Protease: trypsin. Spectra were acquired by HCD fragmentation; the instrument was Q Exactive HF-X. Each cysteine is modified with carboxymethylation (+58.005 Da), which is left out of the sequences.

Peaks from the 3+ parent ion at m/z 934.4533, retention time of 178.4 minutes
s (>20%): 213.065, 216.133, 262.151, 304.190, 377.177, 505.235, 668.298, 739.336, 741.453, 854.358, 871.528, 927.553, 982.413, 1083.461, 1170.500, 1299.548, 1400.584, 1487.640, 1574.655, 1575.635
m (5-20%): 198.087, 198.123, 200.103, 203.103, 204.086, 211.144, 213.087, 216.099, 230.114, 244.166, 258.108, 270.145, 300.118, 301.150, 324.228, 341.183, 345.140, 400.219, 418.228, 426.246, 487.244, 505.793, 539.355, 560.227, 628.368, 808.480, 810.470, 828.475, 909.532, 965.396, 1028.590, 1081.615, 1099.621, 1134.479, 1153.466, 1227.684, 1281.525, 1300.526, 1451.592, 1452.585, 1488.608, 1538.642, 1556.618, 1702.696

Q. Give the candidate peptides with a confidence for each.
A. TTSKPLISVTAQSSTESTQDAYQDSR
Probability correct: 0.99
Competing matches: -

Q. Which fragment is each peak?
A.
| m/z | ion |
|---|---|
| 198.087 | int. QS-H2O |
| 198.123 | int. SK-H2O |
| 200.103 | int. AQ |
| 203.103 | b2 |
| 211.144 | int. PL |
| 216.099 | int. QS |
| 216.133 | int. SK |
| 230.114 | int. TQ |
| 262.151 | y2 |
| 301.150 | int. TAQ |
| 324.228 | int. PLI |
| 345.140 | int. TQD |
| 377.177 | y3 |
| 400.219 | b4-H2O |
| 418.228 | b4 |
| 505.235 | y4 |
| 505.793 | b10-H2O++ |
| 628.368 | b6 |
| 668.298 | y5 |
| 739.336 | y6 |
| 741.453 | b7 |
| 810.470 | b8-H2O |
| 828.475 | b8 |
| 854.358 | y7 |
| 909.532 | b9-H2O |
| 927.553 | b9 |
| 965.396 | y8-NH3 |
| 982.413 | y8 |
| 1028.590 | b10 |
| 1081.615 | b11-H2O |
| 1083.461 | y9 |
| 1099.621 | b11 |
| 1153.466 | y10-NH3 |
| 1170.500 | y10 |
| 1227.684 | b12 |
| 1281.525 | y11-H2O |
| 1299.548 | y11 |
| 1400.584 | y12 |
| 1487.640 | y13 |
| 1556.618 | y14-H2O |
| 1574.655 | y14 |
| 1702.696 | y15 |

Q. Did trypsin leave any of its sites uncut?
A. No missed sites.

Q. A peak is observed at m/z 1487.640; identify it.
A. The peak at m/z 1487.640 is the ion y13, which here means the last 13 residues (STESTQDAYQDSR), charge 1+.

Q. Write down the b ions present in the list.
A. b2, b4, b6, b7, b8, b9, b10, b11 and b12.